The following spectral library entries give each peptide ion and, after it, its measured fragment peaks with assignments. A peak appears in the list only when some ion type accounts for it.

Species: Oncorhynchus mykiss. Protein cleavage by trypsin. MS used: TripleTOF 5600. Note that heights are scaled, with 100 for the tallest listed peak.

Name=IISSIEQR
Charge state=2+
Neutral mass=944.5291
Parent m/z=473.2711
       mz       I % annotation
  227.177         8        b2
  286.149         1    y2-NH3
  303.180         3        y2
  432.215         3        y3
  545.305         3        y4
  632.337         9        y5
  719.367       100        y6
  814.447         2    y7-H2O
  832.452         7        y7
//
P(correct): 99%

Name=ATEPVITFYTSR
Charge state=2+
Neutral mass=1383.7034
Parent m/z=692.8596
       mz       I % annotation
  262.147        42        y2
  542.294        56     y9^2+
  673.341        71        y5
  774.367        99        y6
  887.469        87        y7
  986.544        72        y8
 1083.573       100        y9
 1212.619        28       y10
//
P(correct): 99%

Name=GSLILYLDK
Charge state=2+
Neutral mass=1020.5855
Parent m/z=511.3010
       mz       I % annotation
  201.124         4 SL internal
  227.176         8 LI internal
  240.136        24    b3-H2O
  258.147        16        b3
  262.141        19        y2
  277.158         5 LY internal
  343.237         5        a4
  353.222         3    b4-H2O
  371.230         7        b4
  375.225        11        y3
  390.242         6 ILY internal
  439.282         3     y7^2+
  466.303         4    b5-H2O
  502.293         6  p-H2O^2+
  520.276         2    y4-H2O
  538.286        36        y4
  651.369       100        y5
  764.451        64        y6
  877.539        19        y7
//
P(correct): 99%

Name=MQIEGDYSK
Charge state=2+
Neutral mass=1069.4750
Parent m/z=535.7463
       mz       I % annotation
  234.146        26        y2
  243.077        33    b2-NH3
  260.105        27        b2
  569.265        39        y5
  698.300        37        y6
  811.385       100        y7
  939.432        14        y8
//
P(correct): 99%

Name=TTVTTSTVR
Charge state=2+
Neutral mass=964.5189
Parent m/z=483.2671
       mz       I % annotation
  203.104        16        b2
  284.159        20    b3-H2O
  403.218         8        b4
  462.264        21        y4
  563.306        35        y5
  646.342         5    y6-H2O
  664.358       100        y6
  745.420         7    y7-H2O
  763.429        90        y7
  791.402         2        b8
  864.490         5        y8
//
P(correct): 99%